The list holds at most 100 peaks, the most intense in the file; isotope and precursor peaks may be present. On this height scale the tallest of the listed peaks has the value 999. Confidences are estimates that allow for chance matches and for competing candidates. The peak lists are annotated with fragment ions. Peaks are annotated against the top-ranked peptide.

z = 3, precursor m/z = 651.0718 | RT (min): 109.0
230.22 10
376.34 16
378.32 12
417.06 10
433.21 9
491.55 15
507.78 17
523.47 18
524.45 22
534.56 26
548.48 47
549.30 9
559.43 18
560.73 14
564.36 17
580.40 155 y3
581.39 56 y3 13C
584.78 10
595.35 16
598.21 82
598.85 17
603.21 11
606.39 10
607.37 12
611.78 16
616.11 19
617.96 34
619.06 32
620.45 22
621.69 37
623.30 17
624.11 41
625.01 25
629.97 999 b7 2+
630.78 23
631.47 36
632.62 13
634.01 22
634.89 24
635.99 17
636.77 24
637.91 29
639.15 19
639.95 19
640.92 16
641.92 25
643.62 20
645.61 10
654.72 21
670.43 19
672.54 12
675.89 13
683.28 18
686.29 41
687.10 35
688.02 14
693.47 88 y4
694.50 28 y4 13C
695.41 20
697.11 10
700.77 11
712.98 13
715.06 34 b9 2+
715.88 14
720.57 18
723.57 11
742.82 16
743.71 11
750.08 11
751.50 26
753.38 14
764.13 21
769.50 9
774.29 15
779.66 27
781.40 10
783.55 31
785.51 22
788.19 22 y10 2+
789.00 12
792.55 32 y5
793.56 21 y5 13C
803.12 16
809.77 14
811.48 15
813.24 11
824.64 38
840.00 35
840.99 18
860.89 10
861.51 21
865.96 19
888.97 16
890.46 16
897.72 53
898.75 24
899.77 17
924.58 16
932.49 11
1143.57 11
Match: [+229.1629]-M[+15.9949]K[+229.1629]PNTLVLGFK[+229.1629]
Chance of being right: 0.99
Also possible: n/a
Mods: a TMT 6/10/11-plex tag on the N-terminus, oxidation on M1, a TMT 6/10/11-plex tag on K2 and a TMT 6/10/11-plex tag on K11
Elemental formula: C82[13C]12H158N17[15N]3O21S
Theoretical neutral mass: 1950.1945 Da
Intensity explained: 44%
Bond coverage: 5 of 10
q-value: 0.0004
Organism: Homo sapiens
Neutral mass: 1950.194 Da
Residues the ladder does not order: K2-L6, F10-K11

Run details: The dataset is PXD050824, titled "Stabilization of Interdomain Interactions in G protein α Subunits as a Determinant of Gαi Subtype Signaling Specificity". The sample comes from Homo sapiens. Digestion protease: trypsin. These are CID spectra acquired on Orbitrap Fusion. Expect fragment mass errors of up to 0.5 m/z.